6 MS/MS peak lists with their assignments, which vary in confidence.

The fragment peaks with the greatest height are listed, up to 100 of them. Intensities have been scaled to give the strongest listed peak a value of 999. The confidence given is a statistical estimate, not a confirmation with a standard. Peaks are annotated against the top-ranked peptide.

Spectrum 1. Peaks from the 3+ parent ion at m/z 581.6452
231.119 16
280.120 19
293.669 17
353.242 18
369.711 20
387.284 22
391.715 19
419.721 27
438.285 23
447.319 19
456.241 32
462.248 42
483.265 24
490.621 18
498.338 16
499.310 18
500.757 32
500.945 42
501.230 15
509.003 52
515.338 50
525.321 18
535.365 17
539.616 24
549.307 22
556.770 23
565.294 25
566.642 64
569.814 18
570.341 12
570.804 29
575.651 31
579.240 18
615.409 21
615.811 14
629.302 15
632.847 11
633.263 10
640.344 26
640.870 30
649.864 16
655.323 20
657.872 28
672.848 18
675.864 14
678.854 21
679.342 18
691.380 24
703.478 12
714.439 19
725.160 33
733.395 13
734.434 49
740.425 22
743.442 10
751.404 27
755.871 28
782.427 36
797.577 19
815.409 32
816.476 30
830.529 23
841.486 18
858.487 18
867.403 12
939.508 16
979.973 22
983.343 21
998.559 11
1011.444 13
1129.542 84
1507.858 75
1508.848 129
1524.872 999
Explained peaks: 387.284 y(3) +IVR; 515.338 y(4) +Q; 743.442 y(6) +EV; 858.487 y(7) +D; 657.872 y(10)^2+ +RK[+57.0215]D; 1524.872 y(12) +PI; 500.757 b(8)^2+; 1129.542 b(9) +E; 678.854 b(11)^2+ +VQ; 570.804 y(9)-18^2+; 1507.858 y(12)-17; 556.770 b(9)-17^2+; 575.651 p-18^3+; 570.341 internal-IRK[+57.0215]D; 782.427 internal-PIRK[+57.0215]DD; 1508.848 y(12)-17 isotope
Sequence: SMPIRK[+57.0215]DDEVQIVR
Estimated probability: 25%
Alternative assignments: SMPIRKD[+57.0215]DEVQIVR (10%)

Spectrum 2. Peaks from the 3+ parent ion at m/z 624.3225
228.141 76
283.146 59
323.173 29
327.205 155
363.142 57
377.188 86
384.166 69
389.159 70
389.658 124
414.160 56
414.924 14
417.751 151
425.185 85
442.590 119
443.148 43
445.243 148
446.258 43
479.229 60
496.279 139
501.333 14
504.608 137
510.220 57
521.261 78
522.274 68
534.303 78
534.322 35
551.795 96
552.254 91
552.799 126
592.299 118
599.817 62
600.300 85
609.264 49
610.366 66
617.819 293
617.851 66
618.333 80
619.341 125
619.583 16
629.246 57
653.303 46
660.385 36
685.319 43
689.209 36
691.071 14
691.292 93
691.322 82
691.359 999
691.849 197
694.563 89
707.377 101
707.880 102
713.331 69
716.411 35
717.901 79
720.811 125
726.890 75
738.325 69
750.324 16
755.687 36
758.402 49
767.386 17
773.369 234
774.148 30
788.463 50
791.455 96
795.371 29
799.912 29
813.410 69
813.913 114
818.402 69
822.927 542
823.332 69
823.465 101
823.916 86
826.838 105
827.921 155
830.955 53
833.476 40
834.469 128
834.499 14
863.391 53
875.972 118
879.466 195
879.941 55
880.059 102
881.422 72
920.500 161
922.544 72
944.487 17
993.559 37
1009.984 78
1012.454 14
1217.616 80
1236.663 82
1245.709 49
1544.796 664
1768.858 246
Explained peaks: 534.303 y(4); 833.476 y(7) +GGK[+57.0215]; 920.500 y(8) +S; 496.279 y(9)^2+ +A; 617.819 y(11)^2+ +NE; 691.359 y(12)^2+ +F; 1544.796 y(13) +Y; 228.141 b(2) +IN; 327.205 b(3) +V; 551.795 y(10)-18^2+; 1217.616 y(11)-17; 813.410 y(14)-18^2+; 813.913 y(14)-17^2+; 619.341 b(5)-18; 863.391 b(7)-17; 618.333 p-18^3+; 377.188 internal-NVY; 425.185 internal-YFN
Sequence: INVYFNEASGGK[+57.0215]YVPR
Estimated probability: 40%

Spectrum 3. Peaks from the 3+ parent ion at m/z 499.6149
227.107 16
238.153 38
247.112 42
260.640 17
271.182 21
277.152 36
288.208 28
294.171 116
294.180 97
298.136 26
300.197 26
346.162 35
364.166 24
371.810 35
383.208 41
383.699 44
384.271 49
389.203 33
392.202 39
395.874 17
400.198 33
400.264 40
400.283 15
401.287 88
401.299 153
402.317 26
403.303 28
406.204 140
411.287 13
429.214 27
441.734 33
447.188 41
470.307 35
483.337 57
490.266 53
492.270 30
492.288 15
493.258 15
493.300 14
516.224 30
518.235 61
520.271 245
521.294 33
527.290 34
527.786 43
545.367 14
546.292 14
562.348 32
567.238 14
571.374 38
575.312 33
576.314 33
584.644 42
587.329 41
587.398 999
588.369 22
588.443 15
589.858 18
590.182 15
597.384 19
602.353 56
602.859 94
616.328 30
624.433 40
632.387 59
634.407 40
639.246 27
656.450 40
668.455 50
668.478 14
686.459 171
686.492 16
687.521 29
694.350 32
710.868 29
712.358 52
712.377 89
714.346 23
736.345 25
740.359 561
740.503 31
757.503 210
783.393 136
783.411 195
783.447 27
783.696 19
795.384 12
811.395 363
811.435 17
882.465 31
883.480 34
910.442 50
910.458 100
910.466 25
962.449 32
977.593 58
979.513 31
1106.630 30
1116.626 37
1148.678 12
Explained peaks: none
Sequence: no confident match

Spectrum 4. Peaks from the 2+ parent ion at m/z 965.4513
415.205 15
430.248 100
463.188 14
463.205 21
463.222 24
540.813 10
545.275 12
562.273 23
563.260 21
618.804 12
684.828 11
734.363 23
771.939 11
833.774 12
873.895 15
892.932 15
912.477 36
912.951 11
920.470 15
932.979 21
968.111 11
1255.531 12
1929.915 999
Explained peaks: 430.248 y(4); 545.275 y(5) +D; 684.828 y(12)^2+; 734.363 y(13)^2+ +V; 463.205 b(3) +FWE; 562.273 b(4) +V; 1929.915 p
Sequence: FWEVVC[+57.0215]AEH[+57.0215]GIDPTGR
Estimated probability: 30%
Alternative assignments: FWEVVC[+57.0215]AE[+57.0215]HGIDPTGR (10%)

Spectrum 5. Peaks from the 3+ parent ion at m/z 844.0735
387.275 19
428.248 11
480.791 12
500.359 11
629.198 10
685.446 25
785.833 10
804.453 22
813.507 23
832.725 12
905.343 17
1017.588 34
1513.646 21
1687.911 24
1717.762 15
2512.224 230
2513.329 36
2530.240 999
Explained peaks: 387.275 y(3) +IVR; 500.359 y(4) +L; 685.446 y(6) +NA; 813.507 y(7) +Q; 480.791 y(8)^2+ +F; 1017.588 y(9) +G; 804.453 y(14)^2+; 1513.646 b(12); 785.833 b(13)^2+ +G; 1717.762 b(14) +F; 629.198 b(5)-18; 2530.240 p
Sequence: QN[+0.9840]C[+57.0215]DQFEKLGEYGFQNALIVR
Estimated probability: 55%
Alternative assignments: Q[+0.9840]NC[+57.0215]DQFEKLGEYGFQNALIVR (15%); QNC[+57.0215]DQ[+0.9840]FEKLGEYGFQNALIVR (15%)

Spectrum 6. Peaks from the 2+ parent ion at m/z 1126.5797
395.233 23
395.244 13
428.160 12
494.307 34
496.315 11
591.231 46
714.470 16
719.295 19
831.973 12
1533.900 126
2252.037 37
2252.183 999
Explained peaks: 714.470 y(6); 1533.900 y(15); 428.160 b(4); 591.231 b(5) +Y; 719.295 b(6) +Q; 2252.183 p
Sequence: C[+57.0215]GIN[-17.0265]YQPPTVVPGGDLAKVQR
Estimated probability: 35%

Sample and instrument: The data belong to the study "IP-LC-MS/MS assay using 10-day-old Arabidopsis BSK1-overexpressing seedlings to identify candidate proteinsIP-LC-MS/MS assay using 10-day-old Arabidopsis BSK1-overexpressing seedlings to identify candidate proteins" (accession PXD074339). Sample source (organism): Arabidopsis thaliana. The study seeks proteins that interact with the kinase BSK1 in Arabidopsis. Recorded for this sample: material: seedlings; time: 10 days; extract: anti-GFP immunoprecipitation. The enzyme used for digestion was trypsin. Fragmentation was carried out by CID, with timsTOF Pro as the instrument.